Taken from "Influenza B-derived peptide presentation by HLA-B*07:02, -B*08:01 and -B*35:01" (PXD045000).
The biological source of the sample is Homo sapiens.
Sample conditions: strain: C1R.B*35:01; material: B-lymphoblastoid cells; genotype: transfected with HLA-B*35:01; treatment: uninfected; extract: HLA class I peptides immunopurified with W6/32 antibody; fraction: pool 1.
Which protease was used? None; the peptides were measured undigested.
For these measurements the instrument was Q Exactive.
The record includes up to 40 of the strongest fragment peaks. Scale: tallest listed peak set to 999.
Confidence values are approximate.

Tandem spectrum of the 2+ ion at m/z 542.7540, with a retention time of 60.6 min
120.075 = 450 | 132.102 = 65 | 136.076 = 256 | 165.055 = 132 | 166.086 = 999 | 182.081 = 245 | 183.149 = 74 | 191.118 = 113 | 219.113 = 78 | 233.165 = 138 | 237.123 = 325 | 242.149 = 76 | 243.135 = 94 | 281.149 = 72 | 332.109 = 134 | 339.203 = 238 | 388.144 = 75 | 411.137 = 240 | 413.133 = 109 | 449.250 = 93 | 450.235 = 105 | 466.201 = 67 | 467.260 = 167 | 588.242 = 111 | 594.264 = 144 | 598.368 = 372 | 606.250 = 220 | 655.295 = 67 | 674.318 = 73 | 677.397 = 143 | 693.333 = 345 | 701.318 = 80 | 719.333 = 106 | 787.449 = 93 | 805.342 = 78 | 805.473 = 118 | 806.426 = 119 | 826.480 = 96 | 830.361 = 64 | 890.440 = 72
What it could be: {"FASGDQLEAF": "almost certain"}
Molecular formula: C49H69N11O17
Calculated mass: 1083.4873 Da
Mass error: +5.7 ppm
Explained intensity: 33%
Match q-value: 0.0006
Protein match: UV radiation resistance-associated gene protein (UVRAG, Q9P2Y5)
Protein positions: 643-652
Protein's organism: Homo sapiens
Observed mass: 1083.493 Da
Residues whose order the peaks leave open: F1-A2, S3-Q6
Fragment matches: y1 166.086, y2 237.123, b6 606.250, a2 191.118, b6-H2O 588.242, b7 719.333, b7-H2O 701.318, b2 219.113, internal SGDQ 388.144, b8-H2O 830.361